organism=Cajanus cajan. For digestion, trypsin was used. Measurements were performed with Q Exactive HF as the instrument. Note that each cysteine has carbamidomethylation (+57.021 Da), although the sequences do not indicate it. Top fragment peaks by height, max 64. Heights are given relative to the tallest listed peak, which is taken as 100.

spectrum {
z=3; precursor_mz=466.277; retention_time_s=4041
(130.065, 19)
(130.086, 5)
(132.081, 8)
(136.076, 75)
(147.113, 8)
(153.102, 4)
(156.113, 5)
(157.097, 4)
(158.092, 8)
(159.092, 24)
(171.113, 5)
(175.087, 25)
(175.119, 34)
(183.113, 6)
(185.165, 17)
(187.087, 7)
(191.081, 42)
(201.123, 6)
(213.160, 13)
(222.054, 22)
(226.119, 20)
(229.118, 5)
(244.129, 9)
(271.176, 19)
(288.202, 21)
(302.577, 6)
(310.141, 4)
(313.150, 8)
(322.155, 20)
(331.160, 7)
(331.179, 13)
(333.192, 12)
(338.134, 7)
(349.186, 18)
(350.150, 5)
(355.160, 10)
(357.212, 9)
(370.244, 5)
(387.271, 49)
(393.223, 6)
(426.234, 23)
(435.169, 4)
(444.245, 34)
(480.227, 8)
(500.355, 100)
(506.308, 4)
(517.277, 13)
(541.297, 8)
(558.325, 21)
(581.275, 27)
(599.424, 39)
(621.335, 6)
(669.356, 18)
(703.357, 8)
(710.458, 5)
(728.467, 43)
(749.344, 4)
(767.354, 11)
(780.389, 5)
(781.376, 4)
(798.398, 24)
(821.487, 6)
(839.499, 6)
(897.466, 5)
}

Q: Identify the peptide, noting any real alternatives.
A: KDISPQEVLVIR
Reliability: very strong, 99%

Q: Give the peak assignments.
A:
- 158.092: y1-NH3
- 175.119: y1
- 183.113: int(IS-H2O)
- 185.165: int(VL-CO)
- 201.123: int(IS)
- 213.160: int(VL)
- 226.119: b2-H2O
- 229.118: int(DI)
- 244.129: b2
- 271.176: y2-NH3
- 288.202: y2
- 313.150: int(SPQ)
- 355.160: int(PQE)
- 357.212: b3
- 370.244: y3-NH3
- 387.271: y3
- 426.234: b4-H2O
- 444.245: b4
- 500.355: y4
- 541.297: b5
- 599.424: y5
- 669.356: b6
- 710.458: y6-H2O
- 728.467: y6
- 780.389: b7-H2O
- 781.376: b7-NH3
- 798.398: b7
- 839.499: y7-NH3
- 897.466: b8

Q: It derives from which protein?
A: CBM20 domain-containing protein (KK1_008264, A0A151U892), residues 251 to 262.

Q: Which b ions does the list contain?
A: b2, b3, b4, b5, b6, b7 and b8.

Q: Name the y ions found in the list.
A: y1, y2, y3, y4, y5 and y6.

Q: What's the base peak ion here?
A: The peak at m/z 500.355 is the ion y4, which here means the last 4 residues (LVIR), charge 1+.